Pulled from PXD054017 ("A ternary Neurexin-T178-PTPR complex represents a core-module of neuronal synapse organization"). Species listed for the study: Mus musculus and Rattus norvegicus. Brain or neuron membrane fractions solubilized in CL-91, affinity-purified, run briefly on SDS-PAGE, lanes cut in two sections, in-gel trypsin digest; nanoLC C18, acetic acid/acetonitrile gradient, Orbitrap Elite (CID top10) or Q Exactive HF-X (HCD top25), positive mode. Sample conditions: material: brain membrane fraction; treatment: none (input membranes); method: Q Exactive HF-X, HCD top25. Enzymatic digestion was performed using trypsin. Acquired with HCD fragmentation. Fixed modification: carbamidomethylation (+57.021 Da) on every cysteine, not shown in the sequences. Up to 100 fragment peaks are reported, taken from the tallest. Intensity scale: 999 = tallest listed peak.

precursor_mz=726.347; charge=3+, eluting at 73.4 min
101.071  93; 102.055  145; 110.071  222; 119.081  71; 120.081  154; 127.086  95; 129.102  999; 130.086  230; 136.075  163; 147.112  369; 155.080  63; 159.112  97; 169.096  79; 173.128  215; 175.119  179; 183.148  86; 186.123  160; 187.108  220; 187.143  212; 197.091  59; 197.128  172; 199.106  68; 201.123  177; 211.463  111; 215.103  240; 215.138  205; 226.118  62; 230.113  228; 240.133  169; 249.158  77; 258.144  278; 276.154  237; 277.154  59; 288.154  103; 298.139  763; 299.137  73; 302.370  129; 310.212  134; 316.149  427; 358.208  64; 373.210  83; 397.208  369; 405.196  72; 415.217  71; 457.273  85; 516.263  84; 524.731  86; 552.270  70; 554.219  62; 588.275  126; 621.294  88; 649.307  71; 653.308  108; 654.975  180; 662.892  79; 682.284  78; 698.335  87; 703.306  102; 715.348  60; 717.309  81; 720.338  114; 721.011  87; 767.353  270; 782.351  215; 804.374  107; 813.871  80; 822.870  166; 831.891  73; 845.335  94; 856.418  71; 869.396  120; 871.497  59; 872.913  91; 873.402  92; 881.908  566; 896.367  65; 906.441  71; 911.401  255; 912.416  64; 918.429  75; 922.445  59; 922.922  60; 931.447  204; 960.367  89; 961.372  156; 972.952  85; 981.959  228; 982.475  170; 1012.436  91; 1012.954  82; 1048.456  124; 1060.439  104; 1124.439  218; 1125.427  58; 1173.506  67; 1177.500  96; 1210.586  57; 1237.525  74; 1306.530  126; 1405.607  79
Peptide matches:
* (+27.99)-SVTVTQKVEEHEETFEEK - 85%
Modified residues: formylation on the N-terminus
Molecular formula: C93H145N23O37
Backbone bonds with an ion: 16 of 17
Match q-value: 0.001
Order taken from the database: S1-V2
Identified fragments: imm. Q at 101.071; imm. E at 102.055; imm. H at 110.071; imm. F at 120.081; y(1)-H2O+ at 129.102; y(1)-NH3+ at 130.086; y(1)+ at 147.112; int VT-CO at 173.128; a(2)+ at 187.108; b(2)-H2O+ at 197.091; int VT at 201.123; b(2)+ at 215.103; int TQ at 230.113; y(2)-H2O+ at 258.144; y(2)+ at 276.154; y(2)+ iso1 at 277.154; a(3)+ at 288.154; b(3)-H2O+ at 298.139; b(3)-H2O+ iso1 at 299.137; b(3)+ at 316.149; int TQK at 358.208; b(4)-H2O+ at 397.208; y(3)+ at 405.196; b(4)+ at 415.217; int VTQK at 457.273; b(5)+ at 516.263; y(8)++ at 524.731; y(4)+ at 552.270; y(15)+++ at 621.294; y(5)+ at 653.308; y(16)+++ at 654.975; b(12)++ at 698.335; y(11)++ at 703.306; precursor-H2O+++ at 720.338; y(12)++ at 767.353; y(6)+ at 782.351; b(14)-H2O++ at 804.374; y(13)-NH3++ at 822.870; b(8)+ at 871.497; y(14)-H2O++ at 872.913; y(14)-NH3++ at 873.402; y(14)++ at 881.908; y(7)+ at 911.401; y(7)+ iso1 at 912.416; y(15)-H2O++ at 922.445; y(15)-NH3++ at 922.922; y(15)++ at 931.447; y(16)-H2O++ at 972.952; y(16)++ at 981.959; y(16)++ iso1 at 982.475; y(8)+ at 1048.456; y(9)+ at 1177.500; y(10)+ at 1306.530; y(11)+ at 1405.607